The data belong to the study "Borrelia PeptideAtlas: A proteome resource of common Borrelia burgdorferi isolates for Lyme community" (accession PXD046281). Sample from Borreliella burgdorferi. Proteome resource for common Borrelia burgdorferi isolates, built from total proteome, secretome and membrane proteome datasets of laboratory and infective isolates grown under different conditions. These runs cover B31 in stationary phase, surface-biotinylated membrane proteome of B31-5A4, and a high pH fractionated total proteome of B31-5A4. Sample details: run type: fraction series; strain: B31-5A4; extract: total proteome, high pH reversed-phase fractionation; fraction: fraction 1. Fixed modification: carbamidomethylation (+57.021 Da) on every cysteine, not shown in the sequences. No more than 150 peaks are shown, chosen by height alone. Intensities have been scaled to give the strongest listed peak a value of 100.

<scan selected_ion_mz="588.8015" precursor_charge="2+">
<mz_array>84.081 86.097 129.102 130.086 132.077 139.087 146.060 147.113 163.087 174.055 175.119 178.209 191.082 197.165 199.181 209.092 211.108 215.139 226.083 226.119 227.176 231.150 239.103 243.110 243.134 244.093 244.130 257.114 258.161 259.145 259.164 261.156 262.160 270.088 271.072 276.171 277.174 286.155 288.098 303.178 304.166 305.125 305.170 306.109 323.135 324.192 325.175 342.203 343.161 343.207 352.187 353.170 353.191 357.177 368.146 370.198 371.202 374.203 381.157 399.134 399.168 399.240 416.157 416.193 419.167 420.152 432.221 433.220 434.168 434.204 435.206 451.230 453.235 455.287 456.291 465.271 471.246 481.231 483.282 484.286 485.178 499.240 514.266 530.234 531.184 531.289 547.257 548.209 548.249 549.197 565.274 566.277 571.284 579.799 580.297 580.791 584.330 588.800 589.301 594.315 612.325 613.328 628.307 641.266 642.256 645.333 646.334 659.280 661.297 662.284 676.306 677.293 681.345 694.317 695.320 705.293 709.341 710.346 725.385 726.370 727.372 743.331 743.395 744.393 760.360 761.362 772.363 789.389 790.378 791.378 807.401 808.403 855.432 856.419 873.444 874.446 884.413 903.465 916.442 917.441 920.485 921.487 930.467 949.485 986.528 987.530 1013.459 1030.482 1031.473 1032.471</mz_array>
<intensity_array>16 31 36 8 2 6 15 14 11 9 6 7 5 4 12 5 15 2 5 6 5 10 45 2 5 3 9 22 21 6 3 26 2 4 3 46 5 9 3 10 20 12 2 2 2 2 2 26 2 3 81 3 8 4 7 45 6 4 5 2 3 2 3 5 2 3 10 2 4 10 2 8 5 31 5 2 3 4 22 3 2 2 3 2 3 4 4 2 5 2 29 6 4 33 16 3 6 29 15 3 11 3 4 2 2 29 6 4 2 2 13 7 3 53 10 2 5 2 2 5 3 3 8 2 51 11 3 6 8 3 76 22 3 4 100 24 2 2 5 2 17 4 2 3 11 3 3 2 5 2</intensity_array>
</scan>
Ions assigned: 86.10: Imm-L/I, 175.12: y1, 342.20: a3, 343.21: a3 M+1, 352.19: b3-H2O, 353.19: b3-H2O M+1, 370.20: b3, 371.20: b3 M+1, 465.27: b4-H2O, 483.28: b4, 484.29: b4 M+1, 579.80: precursor-H2O++, 580.30: precursor-H2O++ M+1, 580.79: precursor-H2O++ M+2, 584.33: b5, 588.80: precursor++, 589.30: precursor++ M+1, 676.31: y6-H2O, 677.29: y6-NH3, 694.32: y6, 695.32: y6 M+1, 743.40: y7-CH4SO, 744.39: y7-CH4SO M+1, 789.39: y7-H2O, 790.38: y7-NH3, 791.38: y7-NH3 M+1, 807.40: y7, 808.40: y7 M+1, 903.47: y8-NH3, 920.49: y8, 921.49: y8 M+1
Likeliest peptide: QQILTSM[Oxidation]PSR (prob. 90%)
Modifications: oxidation on M7
Theoretical neutral mass: 1175.5969 Da
Mass error: -7.1 ppm
Cleavages seen: 5 of 9